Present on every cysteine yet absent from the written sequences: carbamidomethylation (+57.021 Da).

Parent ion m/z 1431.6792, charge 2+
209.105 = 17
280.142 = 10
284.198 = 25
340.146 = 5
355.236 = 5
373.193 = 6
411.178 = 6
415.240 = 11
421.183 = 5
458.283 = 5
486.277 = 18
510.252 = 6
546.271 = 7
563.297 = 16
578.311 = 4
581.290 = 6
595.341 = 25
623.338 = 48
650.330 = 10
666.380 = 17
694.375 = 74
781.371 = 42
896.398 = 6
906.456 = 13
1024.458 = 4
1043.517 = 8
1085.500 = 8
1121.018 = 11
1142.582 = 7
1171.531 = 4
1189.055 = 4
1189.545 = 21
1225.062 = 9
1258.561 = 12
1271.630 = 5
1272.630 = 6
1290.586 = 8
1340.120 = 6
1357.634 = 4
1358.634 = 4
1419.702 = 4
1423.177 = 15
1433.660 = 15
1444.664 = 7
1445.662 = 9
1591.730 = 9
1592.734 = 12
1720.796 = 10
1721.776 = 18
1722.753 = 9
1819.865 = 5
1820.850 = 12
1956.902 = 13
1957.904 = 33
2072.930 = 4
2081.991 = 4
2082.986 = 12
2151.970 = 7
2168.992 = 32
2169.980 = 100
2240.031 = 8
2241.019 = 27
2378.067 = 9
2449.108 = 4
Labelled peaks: 563.297 [y4]; 650.330 [y5]; 781.371 [y6]; 896.398 [y7]; 1024.458 [y8]; 1171.531 [y9]; 1258.561 [y10]; 1357.634 [y11]; 1444.664 [y12]; 1591.730 [y13]; 1956.902 [y16]; 2168.992 [y18]; 2240.031 [y19]; 1189.055 [y20 2+]; 284.198 [b3]; 415.240 [b4]; 486.277 [b5]; 623.338 [b6]; 694.375 [b7]; 906.456 [b9]; 1043.517 [b10]; 1142.582 [b11]; 1271.630 [b12]; 2081.991 [b19]; 546.271 [y4-NH3]; 2151.970 [y18-NH3]; 458.283 [a5]; 595.341 [a6]; 666.380 [a7]; 1423.177 [parent-NH3 2+]; 209.105 [internal-AH]; 280.142 [internal-AHA]; 340.146 [internal-MAH]; 421.183 [internal-HAPD]; 1272.630 [b12 isotope]; 1358.634 [y11 isotope]; 1445.662 [y12 isotope]; 1592.734 [y13 isotope]
First choice: AIVMAHAPDHVEFSVSFQDMSPQYR (99%)
PTMs: none; Calculated monoisotopic mass: 2861.3265 Da; Share of listed intensity explained: 60%; Cleavages seen: 18 of 24

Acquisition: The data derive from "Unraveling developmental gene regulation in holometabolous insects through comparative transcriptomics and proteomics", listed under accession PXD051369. organism=Bombyx mori. Proteins were subjected to digestion with trypsin. Spectra were recorded on Orbitrap Exploris 480 using HCD fragmentation.